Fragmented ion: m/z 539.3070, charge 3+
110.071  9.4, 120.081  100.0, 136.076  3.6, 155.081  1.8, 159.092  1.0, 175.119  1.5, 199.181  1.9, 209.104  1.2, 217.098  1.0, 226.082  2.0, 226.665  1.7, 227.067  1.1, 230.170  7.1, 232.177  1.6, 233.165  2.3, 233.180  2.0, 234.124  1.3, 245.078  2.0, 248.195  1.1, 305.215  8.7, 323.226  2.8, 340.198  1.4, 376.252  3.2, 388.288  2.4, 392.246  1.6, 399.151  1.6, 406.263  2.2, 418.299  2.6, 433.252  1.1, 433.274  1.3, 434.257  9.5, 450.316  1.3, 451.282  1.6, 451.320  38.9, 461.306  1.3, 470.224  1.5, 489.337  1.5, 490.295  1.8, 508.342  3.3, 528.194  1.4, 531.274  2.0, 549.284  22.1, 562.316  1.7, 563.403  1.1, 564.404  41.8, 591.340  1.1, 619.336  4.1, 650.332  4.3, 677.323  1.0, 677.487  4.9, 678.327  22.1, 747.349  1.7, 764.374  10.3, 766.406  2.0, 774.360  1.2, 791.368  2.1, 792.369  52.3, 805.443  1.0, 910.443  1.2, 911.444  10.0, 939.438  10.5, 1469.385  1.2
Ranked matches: {"[TMTpro]-EDENFILK[TMTpro]": "99%"}
PTMs: a TMTpro tag on the N-terminus and a TMTpro tag on K8 | Elemental formula: C61[13C]14H120N12[15N]4O22 | Calculated mass: 1614.9114 Da | Precursor mass error: -7.6 ppm | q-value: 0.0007 | Protein: Peptidyl-prolyl cis-trans isomerase A (PPIA, P62937) | Neutral mass: 1614.899 Da | Specificity: one end was not made by the enzyme | Order taken from the database: none
Fragment annotation:
120.081: imm F
227.067: internal-DE-H2O
245.078: internal-DE
305.215: whole tag
406.263: a1
434.257: b1
451.320: y1
531.274: b2-H2O
549.284: b2
564.404: y2
650.332: a3
677.487: y3
678.327: b3
764.374: a4
774.360: b4-H2O
792.369: b4
911.444: a5
939.438: b5

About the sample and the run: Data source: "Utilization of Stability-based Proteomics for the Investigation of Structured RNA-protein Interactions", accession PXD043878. Origin (species): Homo sapiens. Experimental condition: strain: LNCaP; material: nuclear lysate. Peptides were generated by digestion with trypsin. Fragment spectra were generated by HCD and measured on Orbitrap Exploris 480.